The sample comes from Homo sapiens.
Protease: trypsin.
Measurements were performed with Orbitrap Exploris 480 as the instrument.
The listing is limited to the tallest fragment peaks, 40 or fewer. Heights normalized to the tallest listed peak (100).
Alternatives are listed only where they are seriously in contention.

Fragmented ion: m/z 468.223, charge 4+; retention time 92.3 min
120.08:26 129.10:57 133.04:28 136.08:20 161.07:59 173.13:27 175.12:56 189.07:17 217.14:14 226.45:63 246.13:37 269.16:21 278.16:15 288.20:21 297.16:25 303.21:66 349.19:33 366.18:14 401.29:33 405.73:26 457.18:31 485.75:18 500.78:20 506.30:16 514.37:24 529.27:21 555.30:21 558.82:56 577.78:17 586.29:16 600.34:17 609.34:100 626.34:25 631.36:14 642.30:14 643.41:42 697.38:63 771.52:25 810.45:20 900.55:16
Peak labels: 175.12 y(1) +R; 303.21 y(2) +K; 555.30 y(4) +HD; 278.16 y(4)++; 626.34 y(5) +A; 697.38 y(6) +A; 349.19 y(6)++; 810.45 y(7) +I; 405.73 y(7)++; 485.75 y(8)++ +C(cam); 529.27 y(9)++ +S; 586.29 y(10)++ +N; 297.16 b(3) +NS(-h2o)L; 457.18 b(4) +C(cam); 577.78 y(10)-NH3++; 269.16 a(3); 133.04 immonium C(cam)
Call: NS(-h2o)LC(cam)IENSC(cam)IAAHDKR
Chance of being right: 70%
Not ruled out: NSLC(cam)IE(-h2o)NSC(cam)IAAHDKR 15%
Taxon: Homo sapiens